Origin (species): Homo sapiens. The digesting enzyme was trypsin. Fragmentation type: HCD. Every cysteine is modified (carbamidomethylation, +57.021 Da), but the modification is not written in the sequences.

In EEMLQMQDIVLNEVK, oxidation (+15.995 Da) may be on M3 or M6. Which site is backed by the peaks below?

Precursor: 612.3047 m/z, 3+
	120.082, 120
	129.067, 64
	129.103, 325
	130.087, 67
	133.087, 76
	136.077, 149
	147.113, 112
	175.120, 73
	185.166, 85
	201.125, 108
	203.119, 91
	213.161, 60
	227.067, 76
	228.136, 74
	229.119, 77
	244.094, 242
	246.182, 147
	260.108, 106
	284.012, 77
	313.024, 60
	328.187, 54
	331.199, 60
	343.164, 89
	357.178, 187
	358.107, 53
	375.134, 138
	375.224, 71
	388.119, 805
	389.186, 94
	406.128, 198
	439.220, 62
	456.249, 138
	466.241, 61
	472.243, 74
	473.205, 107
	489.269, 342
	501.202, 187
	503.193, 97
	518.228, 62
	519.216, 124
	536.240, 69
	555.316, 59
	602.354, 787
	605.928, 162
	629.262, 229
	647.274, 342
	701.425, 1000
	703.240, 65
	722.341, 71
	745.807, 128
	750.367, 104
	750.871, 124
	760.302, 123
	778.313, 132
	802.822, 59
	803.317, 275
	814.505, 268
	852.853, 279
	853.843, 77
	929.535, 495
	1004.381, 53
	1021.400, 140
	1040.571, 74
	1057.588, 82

A modification at M3 accounts for b3 at 406.128, b4 at 519.216 and b5 at 647.274, whereas one at M6 does not. Site = M3; peptide = EEM[Oxidation]LQMQDIVLNEVK.

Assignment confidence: 99%
Peak assignments:
129.10 → y1-H2O
130.09 → y1-NH3
147.11 → y1
185.17 → int. IV-CO
201.13 → int. DI-CO
213.16 → int. IV
228.14 → int. LN
229.12 → int. DI
244.09 → int. QD
246.18 → y2
260.11 → int. QM
328.19 → int. DIV
343.16 → int. NEV
357.18 → int. QDI
375.13 → int. MQD
375.22 → y3
388.12 → b3-H2O
389.19 → int. M[Oxidation]LQ
406.13 → b3
456.25 → int. QDIV
472.24 → y4-NH3
489.27 → y4
501.20 → b4-H2O
503.19 → int. QMQD
518.23 → int. EM[Oxidation]LQ
519.22 → b4
602.35 → y5
629.26 → b5-H2O
647.27 → b5
701.43 → y6
760.30 → b6-H2O
778.31 → b6
814.51 → y7
929.54 → y8
1004.38 → b8-NH3
1021.40 → b8
1040.57 → y9-NH3
1057.59 → y9